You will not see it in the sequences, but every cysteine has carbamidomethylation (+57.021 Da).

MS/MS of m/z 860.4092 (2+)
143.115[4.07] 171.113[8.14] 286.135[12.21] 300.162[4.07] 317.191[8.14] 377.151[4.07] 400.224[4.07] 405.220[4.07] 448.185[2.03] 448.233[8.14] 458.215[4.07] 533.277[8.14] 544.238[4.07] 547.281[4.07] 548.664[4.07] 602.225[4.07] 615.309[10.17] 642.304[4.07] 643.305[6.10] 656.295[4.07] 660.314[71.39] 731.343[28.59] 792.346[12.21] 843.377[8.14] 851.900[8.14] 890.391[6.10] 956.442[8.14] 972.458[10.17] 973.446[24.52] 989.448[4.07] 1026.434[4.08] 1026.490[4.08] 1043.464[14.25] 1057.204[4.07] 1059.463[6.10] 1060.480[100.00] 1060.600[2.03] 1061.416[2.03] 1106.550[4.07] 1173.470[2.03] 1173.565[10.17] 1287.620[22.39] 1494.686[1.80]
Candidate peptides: {"VADFNLSNQAPDMAAR": "high, 99%"}
PTMs: none; Precursor mass error: -0.4 ppm; Matched intensity: 75%; Bonds covered: 10 of 15; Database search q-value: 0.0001; Precursor neutral mass: 1718.804 Da
Ions assigned: 317.19 y3, 448.23 y4, 660.31 y6, 731.34 y7, 973.45 y9, 1060.48 y10, 1173.57 y11, 1287.62 y12, 171.11 b2, 286.14 b3, 300.16 y3-NH3, 642.30 y6-H2O, 956.44 y9-NH3, 643.31 b6-NH3, 972.46 b9-NH3, 1043.46 b10-NH3, 143.12 a2, 851.90 prec-NH3++

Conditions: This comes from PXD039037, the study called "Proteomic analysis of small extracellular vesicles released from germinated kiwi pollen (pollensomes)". Organism: Actinidia chinensis. Conditions of this sample: material: extracellular vesicles from pollen; treatment: germinated pollen; medium: germination medium (10% sucrose, boric acid, calcium nitrate). enzyme=trypsin. The instrument was TripleTOF 6600.